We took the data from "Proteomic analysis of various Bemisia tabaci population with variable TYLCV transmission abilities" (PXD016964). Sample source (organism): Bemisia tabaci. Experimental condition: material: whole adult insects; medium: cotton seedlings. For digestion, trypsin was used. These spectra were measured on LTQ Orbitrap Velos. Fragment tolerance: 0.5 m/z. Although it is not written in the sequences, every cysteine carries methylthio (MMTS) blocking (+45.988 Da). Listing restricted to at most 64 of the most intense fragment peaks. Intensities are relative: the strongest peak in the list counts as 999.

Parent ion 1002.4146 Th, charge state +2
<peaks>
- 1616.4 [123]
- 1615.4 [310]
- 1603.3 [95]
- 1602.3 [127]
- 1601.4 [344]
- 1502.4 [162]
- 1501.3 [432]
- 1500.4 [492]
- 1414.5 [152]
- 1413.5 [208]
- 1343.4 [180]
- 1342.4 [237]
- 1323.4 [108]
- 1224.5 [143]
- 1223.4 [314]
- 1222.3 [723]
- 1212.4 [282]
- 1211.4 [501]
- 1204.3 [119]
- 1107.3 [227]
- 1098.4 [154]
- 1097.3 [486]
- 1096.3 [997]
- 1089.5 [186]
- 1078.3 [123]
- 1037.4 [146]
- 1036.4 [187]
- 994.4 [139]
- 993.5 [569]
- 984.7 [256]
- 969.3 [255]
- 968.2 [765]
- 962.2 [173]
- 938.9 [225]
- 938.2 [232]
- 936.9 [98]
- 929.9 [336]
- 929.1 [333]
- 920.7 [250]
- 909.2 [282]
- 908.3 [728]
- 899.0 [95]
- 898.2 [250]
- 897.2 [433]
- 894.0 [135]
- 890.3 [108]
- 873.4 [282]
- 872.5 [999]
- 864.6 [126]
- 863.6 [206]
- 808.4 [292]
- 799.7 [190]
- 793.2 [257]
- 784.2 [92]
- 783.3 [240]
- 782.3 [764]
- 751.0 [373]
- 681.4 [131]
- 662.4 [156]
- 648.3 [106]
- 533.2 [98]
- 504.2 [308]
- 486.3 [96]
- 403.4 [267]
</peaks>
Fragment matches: 486.3 -> b4-H2O, 504.2 -> b4, 662.4 -> b6 or b12²⁺, 681.4 -> y6, 751.0 -> y14²⁺, 782.3 -> y7, 783.3 -> y7 isotope, 793.2 -> b7, 808.4 -> y15²⁺, 872.5 -> y16²⁺, 890.3 -> b8-H2O, 894.0 -> b16²⁺, 897.2 -> y8, 898.2 -> y8 isotope, 908.3 -> b8, 909.2 -> b8 isotope, 936.9 -> y17²⁺, 968.2 -> y9, 969.3 -> y9 isotope, 993.5 -> precursor-H2O²⁺, 1036.4 -> b9, 1037.4 -> b9 isotope, 1078.3 -> y10-H2O, 1089.5 -> b10-H2O, 1096.3 -> y10, 1097.3 -> y10 isotope, 1107.3 -> b10, 1204.3 -> b11-H2O, 1211.4 -> y11, 1212.4 -> y11 isotope, 1222.3 -> b11, 1223.4 -> b11 isotope, 1323.4 -> b12, 1342.4 -> y12, 1343.4 -> y12 isotope, 1413.5 -> y13, 1414.5 -> y13 isotope, 1500.4 -> y14, 1501.3 -> y14 isotope, 1601.4 -> b14, 1602.3 -> b14 isotope, 1615.4 -> y15, 1616.4 -> y15 isotope
Proposed peptide: MEKDSAMDKADTCEGQAK
Certainty: very high
Other contenders: none
Modified residues: only the fixed ones | Elemental formula: C77H130N22O32S4 | Calculated monoisotopic mass: 2002.8104 Da | Precursor error: +2.1 ppm | Intensity explained: 78% | Measured neutral mass: 2002.815 Da